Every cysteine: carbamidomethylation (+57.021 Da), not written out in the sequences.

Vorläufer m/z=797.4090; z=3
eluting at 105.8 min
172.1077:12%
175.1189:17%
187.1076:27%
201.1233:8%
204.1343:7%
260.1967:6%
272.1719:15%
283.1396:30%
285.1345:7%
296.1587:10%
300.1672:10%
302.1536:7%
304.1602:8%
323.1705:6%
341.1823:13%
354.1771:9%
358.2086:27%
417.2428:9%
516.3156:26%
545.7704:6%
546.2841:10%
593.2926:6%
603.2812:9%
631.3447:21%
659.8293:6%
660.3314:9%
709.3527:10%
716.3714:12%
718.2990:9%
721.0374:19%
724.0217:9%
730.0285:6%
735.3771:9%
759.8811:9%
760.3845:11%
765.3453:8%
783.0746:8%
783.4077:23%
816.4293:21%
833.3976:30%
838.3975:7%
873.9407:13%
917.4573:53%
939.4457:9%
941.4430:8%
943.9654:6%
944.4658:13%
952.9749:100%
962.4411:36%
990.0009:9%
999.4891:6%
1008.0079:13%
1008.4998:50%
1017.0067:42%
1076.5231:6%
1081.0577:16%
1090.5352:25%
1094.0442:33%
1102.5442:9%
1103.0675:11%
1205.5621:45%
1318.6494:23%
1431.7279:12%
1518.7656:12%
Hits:
1. [Carbamyl]-SVKQASDLSLIDKESDDVLER: favoured, 70%
2. SVK[Carbamyl]QASDLSLIDKESDDVLER: outside chance, 25%
These differ only in where the modification sits.
Protein: Transcription initiation factor TFIID subunit 5 (TAF5, Q15542)
Explained peaks, taking the likeliest candidate: 175.1189 [y1], 201.1233 [int(LS)], 304.1602 [y2], 341.1823 [b3-NH3], 358.2086 [b3], 417.2428 [y3], 516.3156 [y4], 545.7704 [y9^2], 603.2812 [y10^2], 631.3447 [y5], 659.8293 [y11^2], 660.3314 [y11^2 iso1], 716.3714 [y12^2], 721.0374 [y19^3], 759.8811 [y13^2], 760.3845 [y13^2 iso1], 816.4293 [y14^2], 833.3976 [y7], 873.9407 [y15^2], 917.4573 [y16^2], 943.9654 [y17-H2O^2], 944.4658 [y17-NH3^2], 952.9749 [y17^2], 962.4411 [y8], 1008.0079 [y18-H2O^2], 1008.4998 [y18-NH3^2], 1017.0067 [y18^2], 1081.0577 [y19^2], 1090.5352 [y9], 1205.5621 [y10], 1318.6494 [y11], 1431.7279 [y12], 1518.7656 [y13]

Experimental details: The sample was taken from Homo sapiens. The sample: strain: LoVo. The sample was digested using trypsin. MS2 fragmentation method: HCD.